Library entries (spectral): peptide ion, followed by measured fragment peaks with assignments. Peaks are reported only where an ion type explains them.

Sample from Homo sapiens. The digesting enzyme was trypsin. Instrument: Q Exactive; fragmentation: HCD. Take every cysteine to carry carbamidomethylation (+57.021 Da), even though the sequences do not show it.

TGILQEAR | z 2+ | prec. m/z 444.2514
```text
101.071  0.28 "immonium Q"
158.092  0.09 "y(1)-NH3"
159.076  0.15 "b(2)"
175.119  0.38 "y(1)"
246.156  0.20 "y(2)"
272.160  0.16 "b(3)"
375.198  0.13 "y(3)"
503.257  0.47 "y(4)"
616.340  1.00 "y(5)"
713.378  0.31 "b(7)"
729.425  0.16 "y(6)"
786.444  0.23 "y(7)"
```
Estimated confidence: 99%

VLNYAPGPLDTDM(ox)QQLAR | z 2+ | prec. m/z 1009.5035
```text
136.075  0.03 "immonium Y"
175.119  0.10 "y(1)"
185.165  0.06 "a(2)"
213.160  0.07 "b(2)"
226.119  0.06 "int APG"
228.134  0.09 "int LN"
235.108  0.04 "int YA"
250.118  0.08 "int NY-CO"
278.113  0.14 "int NY"
327.202  0.23 "b(3)"
349.150  0.19 "int NYA"
391.198  0.08 "int LNY"
462.234  0.10 "int LNYA"
462.270  0.11 "a(4)"
480.245  0.06 "int PGPLD"
490.266  0.07 "b(4)"
533.307  0.05 "a(5)"
544.275  0.04 "b(5)-NH3"
561.303  0.08 "b(5)"
652.318  0.10 "y(11) 2+"
680.829  0.04 "y(12) 2+"
697.357  0.17 "y(13)-CH4SO 2+"
698.393  0.03 "y(6)-CH4SO"
720.353  0.05 "y(13)-H2O 2+"
729.355  0.67 "y(13) 2+"
762.392  0.07 "y(6)"
764.874  0.11 "y(14) 2+"
877.420  0.04 "y(7)"
914.470  0.07 "y(8)-CH4SO"
978.466  0.15 "y(8)"
1093.492  0.12 "y(9)"
1239.626  0.05 "y(11)-CH4SO"
1296.656  0.07 "y(12)-CH4SO"
1303.631  0.10 "y(11)"
1360.655  0.11 "y(12)"
1393.707  0.71 "y(13)-CH4SO"
1439.688  0.04 "y(13)-H2O"
1457.703  1.00 "y(13)"
1464.741  0.06 "y(14)-CH4SO"
1528.737  0.08 "y(14)"
```
Estimated confidence: 99%